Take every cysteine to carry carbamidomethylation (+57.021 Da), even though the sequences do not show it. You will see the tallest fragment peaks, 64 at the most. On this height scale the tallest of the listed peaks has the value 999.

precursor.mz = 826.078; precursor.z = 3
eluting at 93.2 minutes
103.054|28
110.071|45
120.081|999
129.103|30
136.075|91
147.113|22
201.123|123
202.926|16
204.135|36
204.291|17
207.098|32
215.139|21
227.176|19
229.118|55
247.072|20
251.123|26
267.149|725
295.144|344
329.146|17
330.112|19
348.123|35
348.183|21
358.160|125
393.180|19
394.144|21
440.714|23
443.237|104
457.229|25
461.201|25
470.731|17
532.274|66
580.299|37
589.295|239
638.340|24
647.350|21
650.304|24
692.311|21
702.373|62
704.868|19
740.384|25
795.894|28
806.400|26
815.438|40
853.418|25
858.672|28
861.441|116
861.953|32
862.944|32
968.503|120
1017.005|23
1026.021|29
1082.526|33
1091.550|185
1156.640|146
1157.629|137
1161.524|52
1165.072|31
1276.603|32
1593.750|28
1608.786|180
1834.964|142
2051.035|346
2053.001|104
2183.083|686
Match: FFMDTLIEADHPLMLIGPSGSGK
Posterior probability: 99%
Modified residues: none; Elemental formula: C112H174N26O33S2; Theoretical neutral mass: 2475.2178 Da; Intensity explained: 68%; Backbone bonds with an ion: 17 of 22; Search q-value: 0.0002; Protein match: Male fertility factor kl5 (kl-5, Q5LJN5); Location: 2533-2555; Neutral mass: 2475.212 Da; Residues whose order the peaks leave open: P12-L15, P18-S19, G20-S21
Explained peaks: 120.081 (Imm-F), 267.149 (a2), 2051.035 (y20), 295.144 (b2), 589.295 (y7), 1091.550 (y21²⁺), 1608.786 (y16), 1156.640 (y12), 1834.964 (y18), 968.503 (y19²⁺), 861.441 (y17²⁺), 532.274 (y6), 702.373 (y8), 110.071 (Imm-H), 204.135 (y2), 348.123 (int(MDT)), 1082.526 (y21-H2O²⁺), 1165.072 (y22²⁺), 129.103 (y1-H2O), 1026.021 (y20²⁺), 795.894 (y16-H2O²⁺), 740.384 (y15²⁺), 461.201 (int(MDTL)), 638.340 (y13-H2O²⁺), 1017.005 (y20-H2O²⁺), 147.113 (y1), 348.183 (y4), 215.139 (int(TL)), 394.144 (int(FMD)), 647.350 (y13²⁺), 247.072 (int(MD)), 704.868 (y14²⁺), 227.176 (int(LI)), 330.112 (int(MDT-H2O)), 329.146 (int(PSGS))

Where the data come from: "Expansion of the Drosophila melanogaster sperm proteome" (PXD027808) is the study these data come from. The sample was sourced from Drosophila melanogaster. Sperm in LDS buffer with reducing agent, 1D SDS-PAGE, in-gel trypsin digestion; nano C18 EASY-spray column, 120 min acetonitrile gradient; Q Exactive, data-dependent Top 20 MS/MS. Sample details: strain: w1118; material: sperm from seminal vesicles; time: 7 days old; medium: cornmeal medium. Protease for the digest: trypsin. Run on Q Exactive.